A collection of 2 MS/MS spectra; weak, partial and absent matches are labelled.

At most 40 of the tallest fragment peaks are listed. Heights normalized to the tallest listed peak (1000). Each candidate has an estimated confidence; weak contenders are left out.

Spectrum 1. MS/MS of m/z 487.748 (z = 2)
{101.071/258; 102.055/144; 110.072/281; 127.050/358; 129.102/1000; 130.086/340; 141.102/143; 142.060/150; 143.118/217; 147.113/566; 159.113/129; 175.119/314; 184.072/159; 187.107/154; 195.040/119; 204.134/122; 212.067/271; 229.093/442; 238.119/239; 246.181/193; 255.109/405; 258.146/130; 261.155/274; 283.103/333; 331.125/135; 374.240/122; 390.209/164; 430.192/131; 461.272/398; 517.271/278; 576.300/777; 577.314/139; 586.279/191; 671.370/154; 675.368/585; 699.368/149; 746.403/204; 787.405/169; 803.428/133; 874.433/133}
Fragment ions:
y1 147.11
y2 246.18
y3 374.24
y4 461.27
y5 576.30
y6 675.37
y7 746.40
y8 803.43
b2 229.09
y1-H2O 129.10
y1-NH3 130.09
b2-NH3 212.07
b3-NH3 283.10
internal-DSQ 331.13
internal-VDSQ 430.19
Imm-Q 101.07
ID: [Carbamidomethyl]-NGAVDSQVK
Confidence: 80%

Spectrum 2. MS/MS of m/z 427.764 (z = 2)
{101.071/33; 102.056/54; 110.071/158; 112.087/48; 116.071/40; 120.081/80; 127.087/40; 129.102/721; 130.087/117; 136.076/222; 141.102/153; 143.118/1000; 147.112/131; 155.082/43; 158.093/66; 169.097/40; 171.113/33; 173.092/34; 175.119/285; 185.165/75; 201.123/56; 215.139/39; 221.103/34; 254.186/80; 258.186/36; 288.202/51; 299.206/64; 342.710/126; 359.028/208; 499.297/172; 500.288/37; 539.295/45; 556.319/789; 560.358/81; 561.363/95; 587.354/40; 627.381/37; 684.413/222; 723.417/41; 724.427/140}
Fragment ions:
y1 175.12
y5 499.30
y6 556.32
y7 684.41
y7 2+ 342.71
b1 171.11
b2 299.21
y1-NH3 158.09
y6-NH3 539.30
a1 143.12
internal-GP-CO 127.09
internal-GP 155.08
Imm-R-NH3 112.09
ID: [Carbamidomethyl]-IKGPGLGR
Confidence: 80%

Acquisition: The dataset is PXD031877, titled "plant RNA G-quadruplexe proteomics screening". The sample was sourced from Arabidopsis thaliana. Proteomics screen to find RNA G-quadruplex (rG4) binding proteins in Arabidopsis thaliana. Biotinylated rG4 bait or single-stranded RNA (for comparison) was used to pull down proteins from seedling lysate, with two biological repeats per bait. Biotin-RNA bound to streptavidin beads, pull-down from 7-day-old seedling lysate, elution by boiling in SDS loading buffer, SDS-PAGE, LC-MS/MS (Q Exactive HF-X), spectral counting. Experimental condition: material: 7-day-old seedling lysate. The protein sample was treated with trypsin for digestion. The mass spectrometer used for acquisition was Q Exactive HF-X.